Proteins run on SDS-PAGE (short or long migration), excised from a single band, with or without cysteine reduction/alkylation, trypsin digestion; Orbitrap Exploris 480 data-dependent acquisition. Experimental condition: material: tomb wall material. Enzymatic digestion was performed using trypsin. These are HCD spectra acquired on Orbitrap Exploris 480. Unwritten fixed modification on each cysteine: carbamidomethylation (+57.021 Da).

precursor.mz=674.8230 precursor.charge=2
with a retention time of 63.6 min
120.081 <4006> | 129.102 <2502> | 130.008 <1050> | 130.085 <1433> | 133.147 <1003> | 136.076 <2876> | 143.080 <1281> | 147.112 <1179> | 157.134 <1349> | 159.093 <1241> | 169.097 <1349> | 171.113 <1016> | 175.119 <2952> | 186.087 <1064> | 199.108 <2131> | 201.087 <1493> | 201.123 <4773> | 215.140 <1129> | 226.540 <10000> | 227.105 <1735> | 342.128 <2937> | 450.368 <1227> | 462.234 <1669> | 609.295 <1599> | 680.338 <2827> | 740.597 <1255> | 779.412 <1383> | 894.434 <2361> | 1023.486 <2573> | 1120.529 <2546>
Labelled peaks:
120.081: imm. F
171.113: int. VA
175.119: y_1
199.108: int. PE-28
201.087: int. AE
201.123: a_2
227.105: int. PE
342.128: int. PED
462.234: y_4
609.295: y_5
680.338: y_6
779.412: y_7
894.434: y_8
1023.486: y_9
1120.529: y_10
Putative IDs:
1. DIPEDVAFAESR: 0.99
Mods: none | Precursor error: +0.6 ppm | Neutral mass: 1347.631 Da